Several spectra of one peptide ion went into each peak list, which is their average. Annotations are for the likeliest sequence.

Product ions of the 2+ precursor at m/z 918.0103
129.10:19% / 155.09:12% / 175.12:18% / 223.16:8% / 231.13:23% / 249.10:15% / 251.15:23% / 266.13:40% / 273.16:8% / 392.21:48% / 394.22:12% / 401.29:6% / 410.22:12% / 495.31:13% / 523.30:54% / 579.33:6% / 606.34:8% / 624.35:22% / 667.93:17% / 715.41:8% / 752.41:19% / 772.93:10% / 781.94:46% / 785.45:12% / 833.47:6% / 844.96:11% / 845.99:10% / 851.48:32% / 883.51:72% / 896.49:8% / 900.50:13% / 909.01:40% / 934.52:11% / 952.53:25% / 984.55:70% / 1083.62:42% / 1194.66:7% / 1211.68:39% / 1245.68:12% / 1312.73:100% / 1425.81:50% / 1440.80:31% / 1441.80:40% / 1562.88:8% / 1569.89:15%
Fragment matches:
175.12 → y1
401.29 → y3
715.41 → y6
883.51 → y8
984.55 → y9
1083.62 → y10
1211.68 → y11
606.34 → y11++
1312.73 → y12
1425.81 → y13
1562.88 → y14
781.94 → y14++
845.99 → y15++
273.16 → b3
410.22 → b4
523.30 → b5
624.35 → b6
752.41 → b7
851.48 → b8
952.53 → b9
1194.66 → y11-NH3
772.93 → y14-H2O++
392.21 → b4-H2O
833.47 → b8-H2O
934.52 → b9-H2O
495.31 → a5
909.01 → precursor-H2O++
223.16 → HL-CO internal
251.15 → HL internal
Putative IDs:
1. SGKHLTQVTPAGQEIIR 0.99
Intensity explained: 74% | Bonds covered: 11 of 16 | Species: Escherichia coli

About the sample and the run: Sample species: Escherichia coli. Fragmented by HCD.